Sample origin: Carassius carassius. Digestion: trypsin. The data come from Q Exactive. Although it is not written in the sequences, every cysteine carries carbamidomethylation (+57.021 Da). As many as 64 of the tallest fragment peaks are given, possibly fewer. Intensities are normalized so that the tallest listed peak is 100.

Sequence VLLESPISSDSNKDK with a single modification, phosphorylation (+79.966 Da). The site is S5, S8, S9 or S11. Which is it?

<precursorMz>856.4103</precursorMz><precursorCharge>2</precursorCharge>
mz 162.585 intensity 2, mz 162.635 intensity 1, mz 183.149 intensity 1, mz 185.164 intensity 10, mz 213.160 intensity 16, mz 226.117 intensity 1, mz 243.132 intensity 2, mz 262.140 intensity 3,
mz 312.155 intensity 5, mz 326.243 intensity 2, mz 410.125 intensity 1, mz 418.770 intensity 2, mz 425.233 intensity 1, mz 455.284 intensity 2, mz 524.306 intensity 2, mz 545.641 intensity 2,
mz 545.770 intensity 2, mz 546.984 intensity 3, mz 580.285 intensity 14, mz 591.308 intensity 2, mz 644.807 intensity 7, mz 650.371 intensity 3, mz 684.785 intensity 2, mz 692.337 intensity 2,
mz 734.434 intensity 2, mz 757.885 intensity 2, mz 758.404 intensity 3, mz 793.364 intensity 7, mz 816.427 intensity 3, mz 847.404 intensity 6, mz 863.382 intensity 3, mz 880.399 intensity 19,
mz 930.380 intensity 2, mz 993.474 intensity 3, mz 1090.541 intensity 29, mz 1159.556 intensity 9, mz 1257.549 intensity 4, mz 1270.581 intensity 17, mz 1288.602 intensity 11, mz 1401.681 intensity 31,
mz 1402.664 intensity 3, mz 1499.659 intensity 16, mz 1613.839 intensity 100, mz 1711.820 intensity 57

For y8 at 880.399, y9 at 993.474 and y10 at 1090.541, S5 gives a match and placement on S8 gives none. There is a fit between y7 at 793.364, y8 at 880.399 and y10 at 1090.541 and S5, and none between y7 at 793.364, y8 at 880.399 and y10 at 1090.541 and S9. The evidence from y7 at 793.364, y8 at 880.399 and y10 at 1090.541 fits S5 and not S11. The modification is placed on S5, which gives VLLES(ph)PISSDSNKDK.

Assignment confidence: very high
Annotation:
1711.82: precursor
1401.68: y13-98
1090.54: y10
880.40: y8
213.16: b2
1499.66: y13
580.29: y11-98^2+
1288.60: y12-98
185.16: a2
1159.56: y11-98
793.36: y7
644.81: y12-98^2+
847.40: precursor-18^2+
1257.55: y11
993.47: y9
863.38: y8-17
262.14: y2
591.31: y5
684.79: y12-18^2+
326.24: b3
545.77: y10^2+
524.31: b5-98
757.89: y14-98^2+
734.43: b7-98
243.13: internal LE
455.28: b4